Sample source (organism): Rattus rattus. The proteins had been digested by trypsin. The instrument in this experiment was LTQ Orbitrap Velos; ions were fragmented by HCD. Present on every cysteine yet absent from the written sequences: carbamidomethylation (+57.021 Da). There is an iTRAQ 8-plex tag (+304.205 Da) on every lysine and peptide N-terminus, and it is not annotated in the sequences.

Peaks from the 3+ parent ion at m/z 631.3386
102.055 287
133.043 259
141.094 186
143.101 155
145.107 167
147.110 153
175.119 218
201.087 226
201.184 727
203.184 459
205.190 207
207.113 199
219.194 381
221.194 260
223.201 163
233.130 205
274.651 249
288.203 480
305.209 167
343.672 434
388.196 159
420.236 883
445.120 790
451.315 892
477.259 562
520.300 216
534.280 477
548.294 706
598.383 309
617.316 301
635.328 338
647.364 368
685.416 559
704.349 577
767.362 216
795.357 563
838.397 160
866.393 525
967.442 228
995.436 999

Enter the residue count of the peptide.
It has 12 residues.

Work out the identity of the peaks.
451.315 → y1
598.383 → y2
685.416 → y3
420.236 → b1
477.259 → b2
548.294 → b3
635.328 → b4
795.357 → b5
866.393 → b6
995.436 → b7
617.316 → b4-H2O
520.300 → a3
767.362 → a5
838.397 → a6
967.442 → a7
201.087 → internal-AE
102.055 → imm E
133.043 → imm C(cam)
305.209 → tag ion

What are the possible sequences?
DGASCAELVSFK
Posterior probability: 0.99

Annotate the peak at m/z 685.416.
m/z 685.416 = y3; the last 3 residues (SFK), charge 1+.

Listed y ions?
y1, y2 and y3.

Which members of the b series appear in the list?
b1, b2, b3, b4, b5, b6 and b7.

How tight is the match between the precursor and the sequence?
Theoretical m/z = 631.3396, thus error = -1.6 ppm.